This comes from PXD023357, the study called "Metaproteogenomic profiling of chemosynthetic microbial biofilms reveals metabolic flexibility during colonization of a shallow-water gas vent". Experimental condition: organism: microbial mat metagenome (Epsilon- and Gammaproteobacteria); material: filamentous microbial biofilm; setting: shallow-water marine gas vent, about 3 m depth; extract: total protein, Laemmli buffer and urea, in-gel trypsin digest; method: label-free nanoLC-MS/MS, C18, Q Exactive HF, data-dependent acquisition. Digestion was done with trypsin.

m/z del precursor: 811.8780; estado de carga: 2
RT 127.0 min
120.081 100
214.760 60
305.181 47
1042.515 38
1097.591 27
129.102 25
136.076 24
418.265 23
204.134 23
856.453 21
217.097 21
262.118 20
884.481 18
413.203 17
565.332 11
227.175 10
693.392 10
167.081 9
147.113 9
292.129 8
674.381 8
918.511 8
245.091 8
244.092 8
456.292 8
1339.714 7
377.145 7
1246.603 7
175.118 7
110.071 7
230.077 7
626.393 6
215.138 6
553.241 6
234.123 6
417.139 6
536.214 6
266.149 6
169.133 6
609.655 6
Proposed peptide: FNDGFGEYQFITGK (99%)
Modified residues: none; Elemental formula: C76H103N17O23; Monoisotopic mass: 1621.7413 Da; Matched intensity: 62%; Cleavages seen: 10 of 13; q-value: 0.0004; Measured neutral mass: 1621.741 Da; Residues whose order the peaks leave open: F1-N2, G4-F5, G6-E7
Annotation:
120.081	Imm-F
129.102	y(1)-H2O
136.076	Imm-Y
147.113	y(1)
204.134	y(2)
215.138	internal-IT
230.077	internal-ND
234.123	a(2)
245.091	b(2)-NH3
262.118	b(2)
292.129	internal-YQ
305.181	y(3)
377.145	b(3)
417.139	b(4)-NH3
418.265	y(4)
565.332	y(5)
693.392	y(6)
856.453	y(7)
1042.515	y(9)
1246.603	y(11)